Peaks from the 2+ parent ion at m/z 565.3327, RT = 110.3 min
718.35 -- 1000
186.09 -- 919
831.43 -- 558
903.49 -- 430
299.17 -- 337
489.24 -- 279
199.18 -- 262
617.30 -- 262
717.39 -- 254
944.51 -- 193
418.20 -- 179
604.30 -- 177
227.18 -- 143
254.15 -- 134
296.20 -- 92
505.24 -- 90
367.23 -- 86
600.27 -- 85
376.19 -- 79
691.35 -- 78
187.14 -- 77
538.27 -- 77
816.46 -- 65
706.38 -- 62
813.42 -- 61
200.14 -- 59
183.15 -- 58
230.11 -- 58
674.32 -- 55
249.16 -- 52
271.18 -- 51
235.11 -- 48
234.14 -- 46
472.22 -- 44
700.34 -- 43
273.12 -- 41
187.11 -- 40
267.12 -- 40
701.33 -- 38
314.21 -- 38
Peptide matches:
1. LLSVLVEGGSR, almost certain, 99%
PTMs: none | Formula: C49H88N14O16 | Precursor error: +0.5 ppm | Share of listed intensity explained: 24% | Bonds covered: 6 of 10 | Protein: Riboflavin biosynthesis protein RibD (ribD, Q8KEE2) | Protein positions: 298-308 | Organism: Chlorobaculum tepidum | Measured neutral mass: 1128.651 Da
Interpreted peaks: y4 = 376.19; y5 = 505.24; y6 = 604.30; y7 = 717.39; y8 = 816.46; y9 = 903.49; b2 = 227.18; b3 = 314.21; b3-H2O = 296.20; a2 = 199.18

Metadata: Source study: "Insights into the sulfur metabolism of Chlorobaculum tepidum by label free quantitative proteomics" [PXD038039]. The sample material stems from Chlorobaculum tepidum TLS. Conditions of this sample: material: whole cell lysate; time: 40 hours post incubation. Protease: trypsin. Which fragmentation method? HCD.